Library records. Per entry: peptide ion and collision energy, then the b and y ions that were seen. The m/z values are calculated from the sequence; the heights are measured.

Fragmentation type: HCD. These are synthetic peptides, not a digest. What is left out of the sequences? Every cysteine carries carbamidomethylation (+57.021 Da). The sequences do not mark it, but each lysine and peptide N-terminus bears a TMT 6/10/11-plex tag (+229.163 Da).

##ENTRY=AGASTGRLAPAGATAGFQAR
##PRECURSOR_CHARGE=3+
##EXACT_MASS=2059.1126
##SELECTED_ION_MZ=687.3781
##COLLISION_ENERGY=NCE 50
120.081 (I=999) = imm. F
175.119 (I=899) = y1+
246.156 (I=180) = y2+
301.207 (I=260) = b1+
358.229 (I=270) = b2+
374.215 (I=80) = y3+
415.738 (I=260) = b7++
429.266 (I=440) = b3+
472.280 (I=40) = b8++
507.798 (I=140) = b9++
516.298 (I=420) = b4+
521.283 (I=60) = y4+
556.325 (I=30) = b10++
578.305 (I=150) = y5+
591.843 (I=90) = b11++
617.346 (I=220) = b5+
620.354 (I=340) = b12++
649.342 (I=180) = y6+
655.873 (I=180) = b13++
674.367 (I=190) = b6+
706.396 (I=210) = b14++
722.394 (I=20) = y15++
741.915 (I=80) = b15++
750.389 (I=140) = y7+
770.426 (I=150) = b16++
816.434 (I=10) = y17++
821.426 (I=70) = y8+
830.468 (I=80) = b7+
878.448 (I=240) = y9+
880.464 (I=20) = y19++
943.508 (I=20) = b19++
949.485 (I=230) = y10+
1014.589 (I=20) = b9+
1046.538 (I=549) = y11+
1117.575 (I=200) = y12+
1230.659 (I=130) = y13+
1310.738 (I=20) = b13+

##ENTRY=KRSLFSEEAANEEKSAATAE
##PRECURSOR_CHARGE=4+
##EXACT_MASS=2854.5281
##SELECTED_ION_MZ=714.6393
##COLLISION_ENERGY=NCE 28
148.060 (I=233) = y1+
219.098 (I=246) = y2+
320.145 (I=123) = y3+
391.182 (I=55) = y4+
479.282 (I=41) = b8+++
502.961 (I=137) = b9+++
526.640 (I=219) = b10+++
549.251 (I=27) = y6+
564.654 (I=233) = b11+++
607.668 (I=301) = b12+++
650.683 (I=137) = b13+++
653.898 (I=27) = b7++
718.419 (I=110) = b8++
753.938 (I=246) = b9++
769.769 (I=452) = b14+++
789.456 (I=356) = b10++
798.779 (I=205) = b15+++
822.458 (I=506) = b16+++
846.137 (I=684) = b17+++
846.478 (I=999) = b11++
879.820 (I=356) = b18+++
903.499 (I=96) = b19+++
906.509 (I=41) = y7+
910.999 (I=55) = b12++
975.520 (I=14) = b13++
1035.552 (I=27) = y8+
1164.595 (I=14) = y9+

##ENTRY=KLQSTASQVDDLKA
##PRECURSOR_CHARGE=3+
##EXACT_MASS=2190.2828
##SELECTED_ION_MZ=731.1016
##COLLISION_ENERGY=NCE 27
294.218 (I=40) = b1++
350.760 (I=50) = b2++
414.789 (I=140) = b3++
447.313 (I=180) = y2+
458.305 (I=90) = b4++
508.829 (I=240) = b5++
544.347 (I=360) = b6++
560.397 (I=320) = y3+
587.428 (I=20) = b1+
587.863 (I=300) = b7++
651.893 (I=669) = b8++
675.424 (I=220) = y4+
700.512 (I=10) = b2+
701.427 (I=999) = b9++
758.940 (I=310) = b10++
790.451 (I=440) = y5+
816.454 (I=340) = b11++
828.571 (I=20) = b3+
872.996 (I=80) = b12++
889.519 (I=210) = y6+
915.603 (I=10) = b4+
1016.650 (I=30) = b5+
1017.578 (I=240) = y7+
1087.688 (I=30) = b6+
1104.610 (I=90) = y8+
1174.720 (I=30) = b7+
1175.647 (I=50) = y9+
1276.695 (I=10) = y10+
1302.778 (I=10) = b8+
1363.727 (I=20) = y11+

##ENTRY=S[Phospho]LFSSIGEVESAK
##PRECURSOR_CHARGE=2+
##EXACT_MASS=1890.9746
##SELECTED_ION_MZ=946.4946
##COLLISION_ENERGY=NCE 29
376.276 (I=559) = y1+
397.169 (I=519) = b1+
447.313 (I=220) = y2+
510.253 (I=70) = b2+
534.345 (I=559) = y3+
657.321 (I=340) = b3+
663.387 (I=350) = y4+
744.353 (I=60) = b4+
762.456 (I=370) = y5+
891.498 (I=160) = y6+
944.469 (I=70) = b6+
948.520 (I=999) = y7+
1001.491 (I=50) = b7+
1061.604 (I=260) = y8+
1148.636 (I=360) = y9+
1229.602 (I=90) = b9+
1235.668 (I=410) = y10+
1358.644 (I=120) = b10+
1382.736 (I=270) = y11+
1495.821 (I=220) = y12+

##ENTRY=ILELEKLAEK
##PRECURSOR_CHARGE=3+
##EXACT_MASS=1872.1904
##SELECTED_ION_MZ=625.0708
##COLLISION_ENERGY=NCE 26
343.254 (I=390) = b1+
376.276 (I=320) = y1+
456.338 (I=140) = b2+
505.318 (I=270) = y2+
523.852 (I=559) = y5++
576.355 (I=290) = y3+
585.381 (I=340) = b3+
588.374 (I=170) = y6++
592.886 (I=519) = b6++
644.916 (I=629) = y7++
649.428 (I=629) = b7++
684.947 (I=490) = b8++
689.440 (I=210) = y4+
709.437 (I=350) = y8++
749.468 (I=470) = b9++
765.979 (I=999) = y9++
827.508 (I=320) = b5+

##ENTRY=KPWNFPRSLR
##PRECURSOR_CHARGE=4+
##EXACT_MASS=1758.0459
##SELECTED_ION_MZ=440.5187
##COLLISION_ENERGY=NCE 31
175.119 (I=260) = y1+
288.203 (I=30) = y2+
294.218 (I=559) = b1++
314.698 (I=60) = y5++
342.744 (I=30) = b2++
375.235 (I=120) = y3+
388.232 (I=40) = y6++
391.549 (I=80) = y9+++
435.784 (I=280) = b3++
445.254 (I=30) = y7++
462.280 (I=60) = b7+++
491.291 (I=110) = b8+++
492.805 (I=879) = b4++
528.985 (I=180) = b9+++
538.293 (I=60) = y8++
566.339 (I=140) = b5++
586.820 (I=999) = y9++
587.428 (I=50) = b1+
628.389 (I=20) = y5+

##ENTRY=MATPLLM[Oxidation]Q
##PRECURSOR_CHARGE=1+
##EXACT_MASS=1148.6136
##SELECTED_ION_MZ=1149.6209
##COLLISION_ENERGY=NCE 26
294.112 (I=50) = y2+
361.211 (I=110) = b1+
407.196 (I=50) = y3+
432.248 (I=210) = b2+
533.295 (I=989) = b3+
617.333 (I=619) = y5+
718.380 (I=110) = y6+
743.432 (I=579) = b5+
789.417 (I=50) = y7+
856.516 (I=999) = b6+
1003.552 (I=509) = b7+

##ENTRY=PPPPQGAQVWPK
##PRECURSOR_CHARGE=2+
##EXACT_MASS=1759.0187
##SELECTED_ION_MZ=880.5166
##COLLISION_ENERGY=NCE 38
327.223 (I=150) = b1+
376.276 (I=220) = y1+
424.276 (I=90) = b2+
473.328 (I=999) = y2+
521.328 (I=20) = b3+
620.356 (I=10) = y9++
659.408 (I=200) = y3+
668.882 (I=90) = y10++
717.409 (I=40) = y11++
746.440 (I=60) = b5+
758.476 (I=40) = y4+
803.461 (I=40) = b6+
874.498 (I=70) = b7+
886.535 (I=20) = y5+
957.572 (I=10) = y6+
1002.557 (I=120) = b8+
1014.593 (I=30) = y7+
1101.625 (I=90) = b9+
1239.705 (I=40) = y9+
1287.705 (I=30) = b10+
1336.757 (I=70) = y10+
1433.810 (I=60) = y11+

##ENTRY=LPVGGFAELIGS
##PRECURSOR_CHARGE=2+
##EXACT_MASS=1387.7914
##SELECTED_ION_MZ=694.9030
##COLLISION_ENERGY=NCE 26
276.155 (I=40) = y3+
343.254 (I=70) = b1+
539.375 (I=50) = b3+
653.418 (I=130) = b5+
800.487 (I=320) = b6+
871.524 (I=140) = b7+
1000.567 (I=999) = b8+
1046.552 (I=20) = y11+
1113.651 (I=629) = b9+
1226.735 (I=30) = b10+

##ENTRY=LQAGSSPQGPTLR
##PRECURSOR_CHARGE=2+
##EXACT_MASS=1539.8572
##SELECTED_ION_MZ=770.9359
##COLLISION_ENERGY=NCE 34
175.119 (I=809) = y1+
288.203 (I=80) = y2+
343.254 (I=999) = b1+
389.251 (I=50) = y3+
471.313 (I=759) = b2+
486.303 (I=210) = y4+
542.350 (I=290) = b3+
543.325 (I=240) = y5+
599.371 (I=220) = b4+
671.383 (I=50) = y6+
686.403 (I=280) = b5+
768.436 (I=400) = y7+
773.435 (I=669) = b6+
855.468 (I=210) = y8+
942.500 (I=130) = y9+
998.547 (I=390) = b8+
999.522 (I=509) = y10+
1055.568 (I=250) = b9+
1070.559 (I=410) = y11+
1198.617 (I=519) = y12+
1366.753 (I=120) = b12+

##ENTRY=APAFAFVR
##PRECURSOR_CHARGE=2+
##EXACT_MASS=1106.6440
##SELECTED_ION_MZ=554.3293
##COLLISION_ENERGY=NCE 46
175.119 (I=999) = y1+
274.187 (I=90) = y2+
301.207 (I=649) = b1+
398.260 (I=90) = b2+
404.229 (I=170) = y7++
421.256 (I=90) = y3+
469.297 (I=589) = b3+
492.293 (I=70) = y4+
616.366 (I=879) = b4+
639.361 (I=90) = y5+
687.403 (I=539) = b5+
710.398 (I=90) = y6+
807.451 (I=390) = y7+
834.471 (I=80) = b6+

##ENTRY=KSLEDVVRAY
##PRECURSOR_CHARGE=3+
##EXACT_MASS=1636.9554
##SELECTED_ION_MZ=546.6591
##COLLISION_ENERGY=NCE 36
182.081 (I=90) = y1+
253.118 (I=40) = y2+
294.218 (I=80) = b1++
337.734 (I=80) = b2++
394.276 (I=80) = b3++
409.219 (I=30) = y3+
458.797 (I=100) = b4++
508.288 (I=50) = y4+
516.310 (I=999) = b5++
565.845 (I=460) = b6++
587.428 (I=10) = b1+
607.356 (I=380) = y5+
615.379 (I=210) = b7++
722.383 (I=120) = y6+
851.426 (I=120) = y7+
964.510 (I=40) = y8+
1031.614 (I=30) = b5+
1051.542 (I=120) = y9+
1130.682 (I=20) = b6+